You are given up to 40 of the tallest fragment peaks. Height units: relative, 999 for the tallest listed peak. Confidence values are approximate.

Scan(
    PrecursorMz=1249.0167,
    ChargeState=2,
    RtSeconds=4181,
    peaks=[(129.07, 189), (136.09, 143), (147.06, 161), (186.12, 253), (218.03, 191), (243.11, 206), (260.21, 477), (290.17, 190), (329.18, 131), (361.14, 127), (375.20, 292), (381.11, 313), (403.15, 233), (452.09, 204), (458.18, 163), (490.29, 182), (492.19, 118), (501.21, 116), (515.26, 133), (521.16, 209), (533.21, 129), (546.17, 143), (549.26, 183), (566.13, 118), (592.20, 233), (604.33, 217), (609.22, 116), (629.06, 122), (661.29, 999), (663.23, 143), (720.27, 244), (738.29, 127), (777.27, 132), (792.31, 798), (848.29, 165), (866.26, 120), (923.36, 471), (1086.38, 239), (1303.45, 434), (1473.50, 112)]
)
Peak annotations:
661.29 y(6)
792.31 y(7)
260.21 y(2)
923.36 y(8) or b(10)
1303.45 y(11)
375.20 y(3)
186.12 b(2)
720.27 b(7)-H2O
1086.38 y(9)
403.15 b(4)
604.33 y(5)
243.11 b(3)
129.07 y(1)-H2O
549.26 b(5)-NH3
490.29 y(4)
848.29 b(9)-H2O
147.06 y(1)
136.09 imm Y
777.27 b(8)-H2O
738.29 b(7)
866.26 b(9)
566.13 b(5)
609.22 a(6)
1473.50 y(13)
ID: GQGC[Carbamidomethyl]YATGAGTGIGC[Carbamidomethyl]YMMGNDDLK
Certainty: 0.99
Next best: n/a
Modified residues: carbamidomethylation on C4 and carbamidomethylation on C15 | Molecular formula: C101H157N29O37S4 | Explained intensity: 71% | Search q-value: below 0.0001

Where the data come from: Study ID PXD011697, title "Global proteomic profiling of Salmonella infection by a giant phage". Source organism: Salmonella phage SPN3US. Proteins were cut into peptides with trypsin. The data come from Orbitrap Fusion Lumos. Fragment m/z values are accurate only to about 0.5.